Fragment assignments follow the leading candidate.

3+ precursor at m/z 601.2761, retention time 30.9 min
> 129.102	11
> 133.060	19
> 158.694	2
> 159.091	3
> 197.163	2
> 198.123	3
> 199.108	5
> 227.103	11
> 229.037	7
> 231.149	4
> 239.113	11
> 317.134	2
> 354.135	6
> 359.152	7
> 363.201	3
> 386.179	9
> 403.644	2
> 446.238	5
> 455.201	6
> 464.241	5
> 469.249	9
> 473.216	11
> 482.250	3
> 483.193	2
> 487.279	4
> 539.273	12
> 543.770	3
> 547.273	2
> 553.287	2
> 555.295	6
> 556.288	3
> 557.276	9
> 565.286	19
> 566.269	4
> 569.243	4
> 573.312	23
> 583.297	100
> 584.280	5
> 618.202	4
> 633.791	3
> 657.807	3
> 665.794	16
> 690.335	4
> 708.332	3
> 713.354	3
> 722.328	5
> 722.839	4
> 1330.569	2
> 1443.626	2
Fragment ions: y1 at 133.060, y3 at 359.152, y12 at 1443.626, b4 at 487.279, b9^2 at 543.770, b11 at 1330.569, b11^2 at 665.794, b12^2 at 722.328, y5-18 at 569.243
Ranked matches:
#1 KETKPEPM(+15.99)EEDLPEN [highly likely, 90%]
Modifications: oxidation on M8; Elemental formula: C75H120N18O31S; Precursor mass error: -1.3 ppm; Explained intensity: 16%; Cleavages seen: 6 of 14; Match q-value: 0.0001; Source protein: Stress-induced-phosphoprotein 1 (STIP1, P31948); Residues: 207-221; Stretches of unproven order: K1-T3, P5-E9, E10-D11, P13-E14

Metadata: This one is from Homo sapiens. Experimental condition: material: frontal cortex; clinical group: Alzheimer's disease. Proteins were proteolysed with Lys-N. Instrument used: Orbitrap Eclipse. Fragmentation used: HCD.